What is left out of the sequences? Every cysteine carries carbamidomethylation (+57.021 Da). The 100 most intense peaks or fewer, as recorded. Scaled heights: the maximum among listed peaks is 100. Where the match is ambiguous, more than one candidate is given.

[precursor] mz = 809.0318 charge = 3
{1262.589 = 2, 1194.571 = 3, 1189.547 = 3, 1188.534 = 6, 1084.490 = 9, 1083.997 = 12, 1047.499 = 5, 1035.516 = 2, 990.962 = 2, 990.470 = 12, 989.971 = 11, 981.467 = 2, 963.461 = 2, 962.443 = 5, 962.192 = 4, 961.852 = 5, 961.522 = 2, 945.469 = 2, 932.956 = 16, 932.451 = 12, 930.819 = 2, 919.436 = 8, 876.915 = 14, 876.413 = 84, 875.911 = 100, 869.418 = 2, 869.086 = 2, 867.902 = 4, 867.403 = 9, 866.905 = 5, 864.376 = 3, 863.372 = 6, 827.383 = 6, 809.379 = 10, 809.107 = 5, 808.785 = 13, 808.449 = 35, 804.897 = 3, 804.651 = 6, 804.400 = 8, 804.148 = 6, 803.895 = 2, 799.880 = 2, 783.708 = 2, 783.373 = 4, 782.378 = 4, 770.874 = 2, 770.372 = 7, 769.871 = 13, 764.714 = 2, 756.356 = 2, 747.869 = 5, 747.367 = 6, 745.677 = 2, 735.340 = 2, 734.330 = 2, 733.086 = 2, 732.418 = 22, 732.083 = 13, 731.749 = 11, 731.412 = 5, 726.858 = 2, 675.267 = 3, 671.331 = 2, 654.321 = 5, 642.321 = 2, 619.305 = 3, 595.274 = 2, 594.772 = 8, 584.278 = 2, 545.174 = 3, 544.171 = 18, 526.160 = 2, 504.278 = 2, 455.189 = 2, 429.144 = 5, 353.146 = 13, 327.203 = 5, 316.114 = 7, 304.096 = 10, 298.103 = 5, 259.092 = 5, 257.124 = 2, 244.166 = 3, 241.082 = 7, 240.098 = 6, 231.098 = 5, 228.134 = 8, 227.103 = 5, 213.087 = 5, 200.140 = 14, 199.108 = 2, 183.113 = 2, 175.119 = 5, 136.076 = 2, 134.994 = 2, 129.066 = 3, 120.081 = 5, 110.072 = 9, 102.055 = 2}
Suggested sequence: EEGMDLPDSSGLFQHQTTYNR - 0.99
Molecular formula: C102H153N29O38S
Calculated monoisotopic mass: 2424.0652 Da
Precursor error: +3.4 ppm
Bond coverage: 13 of 20
From protein: Zinc finger protein 304 (ZNF304, Q9HCX3)
Protein positions: 171-191
Neutral mass: 2424.074 Da
Order not shown by the fragments: S9-L12, T17-N20
Fragment matches:
m/z 875.911: y15++
m/z 876.413: y15++ M+1
m/z 544.171: b5-H2O
m/z 932.956: y16++ M+1
m/z 876.915: y15++ M+2
m/z 769.871: y13++
m/z 932.451: y16++
m/z 1083.997: y19++
m/z 990.470: y17++ M+1
m/z 989.971: y17++
m/z 304.096: int. GMD
m/z 867.403: y15-NH3++
m/z 1084.490: y19++ M+1
m/z 110.072: imm H
m/z 919.436: y7
m/z 241.082: b2-H2O
m/z 316.114: b3
m/z 770.372: y13++ M+1
m/z 827.383: y14++
m/z 231.098: a2
m/z 429.144: b4-H2O
m/z 120.081: imm F
m/z 259.092: b2
m/z 866.905: y15-H2O++
m/z 213.087: int. PD
m/z 175.119: y1
m/z 298.103: b3-H2O
m/z 654.321: y5
m/z 1047.499: y8
m/z 782.378: y6
m/z 867.902: y15-NH3++ M+1
m/z 1194.571: y9
m/z 545.174: b5-H2O M+1
m/z 675.267: b6
m/z 136.076: imm Y
m/z 102.055: a1
m/z 770.874: y13++ M+2

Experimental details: organism=Homo sapiens. Conditions of this sample: strain: U2OS; material: cells; method: Q Exactive HF. The protease used was trypsin. Tandem mass spectra were obtained by HCD.